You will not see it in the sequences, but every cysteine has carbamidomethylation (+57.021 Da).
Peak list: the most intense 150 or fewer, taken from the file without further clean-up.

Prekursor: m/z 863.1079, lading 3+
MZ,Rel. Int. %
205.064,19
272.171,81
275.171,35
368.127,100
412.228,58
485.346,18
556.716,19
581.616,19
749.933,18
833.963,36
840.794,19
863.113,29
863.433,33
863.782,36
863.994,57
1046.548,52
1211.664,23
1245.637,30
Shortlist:
* M[Oxidation]GYKPIQNLSGHSLQQYTIHAGK | very likely, 90%
Modified residues: oxidation on M1; Calculated monoisotopic mass: 2586.3013 Da; Mass error: +0.2 ppm; Matched intensity: 39%; Protein match: Methionine aminopeptidase (map, A0A060HI78); Residues: 142-164; Protein's organism: Nitrososphaera viennensis; Neutral mass: 2586.302 Da; Stretches of unproven order: M1-G2, P5-I19, A21-K23
Identified fragments:
368.127	b3
412.228	y4
1046.548	y19++
275.171	y3
205.064	b2

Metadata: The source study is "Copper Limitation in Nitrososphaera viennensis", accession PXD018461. Taxonomy: Nitrososphaera viennensis EN76. Recorded for this sample: strain: EN76; material: cells; treatment: copper limitation (TETA chelator); time: 13 days; extract: TRIzol protein extract. Cleaved with trypsin. Mass spectrometer used: Q Exactive Plus. Where isotope peaks gave a fragment's charge, it was converted to its singly charged m/z.